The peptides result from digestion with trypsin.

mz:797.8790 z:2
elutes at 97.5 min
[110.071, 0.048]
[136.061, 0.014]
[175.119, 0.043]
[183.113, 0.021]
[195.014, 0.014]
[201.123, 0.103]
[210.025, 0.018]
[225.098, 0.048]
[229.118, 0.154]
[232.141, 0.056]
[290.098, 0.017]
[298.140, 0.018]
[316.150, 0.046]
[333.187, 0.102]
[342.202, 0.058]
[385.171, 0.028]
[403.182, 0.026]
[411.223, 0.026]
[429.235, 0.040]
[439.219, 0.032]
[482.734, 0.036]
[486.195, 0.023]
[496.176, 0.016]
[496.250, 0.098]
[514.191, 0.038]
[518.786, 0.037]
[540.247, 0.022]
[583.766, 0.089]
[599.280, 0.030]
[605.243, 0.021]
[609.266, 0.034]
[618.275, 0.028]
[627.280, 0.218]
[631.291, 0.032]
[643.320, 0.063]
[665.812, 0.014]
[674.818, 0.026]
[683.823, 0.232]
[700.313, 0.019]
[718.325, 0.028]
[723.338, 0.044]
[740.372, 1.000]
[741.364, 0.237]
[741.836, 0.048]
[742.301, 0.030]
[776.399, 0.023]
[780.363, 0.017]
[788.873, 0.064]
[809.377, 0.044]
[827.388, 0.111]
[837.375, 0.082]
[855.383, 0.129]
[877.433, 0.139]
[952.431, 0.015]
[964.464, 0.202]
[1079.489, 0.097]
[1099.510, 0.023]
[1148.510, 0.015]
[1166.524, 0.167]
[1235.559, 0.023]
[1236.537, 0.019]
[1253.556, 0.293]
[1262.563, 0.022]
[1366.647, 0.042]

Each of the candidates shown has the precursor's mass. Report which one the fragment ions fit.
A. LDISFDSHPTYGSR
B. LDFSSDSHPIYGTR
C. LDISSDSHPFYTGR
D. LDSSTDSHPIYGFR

C, i.e. LDISSDSHPFYTGR. Counting the matched b and y ions gives 10 for A, 8 for B, 27 for C and 6 for D.

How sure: 0.99
Peak labels:
H immonium	110.071
y1	175.119
a2	201.123
internal SH	225.098
b2	229.118
y2	232.141
internal SSD	290.098
internal DIS-H2O	298.140
internal DIS	316.150
y3	333.187
b3	342.202
internal DISS	403.182
b4-H2O	411.223
b4	429.235
y7²⁺	439.219
y8²⁺	482.734
y4	496.250
y9²⁺	540.247
y10²⁺	583.766
y11-H2O²⁺	618.275
y11²⁺	627.280
b6	631.291
y5	643.320
y12-H2O²⁺	674.818
y12²⁺	683.823
b7-H2O	700.313
b7	718.325
y6	740.372
prec-H2O²⁺	788.873
a8	827.388
b8-H2O	837.375
b8	855.383
y7	877.433
b9	952.431
y8	964.464
y9	1079.489
b10	1099.510
y10-H2O	1148.510
y10	1166.524
y11-NH3	1236.537
y11	1253.556
b11	1262.563
y12	1366.647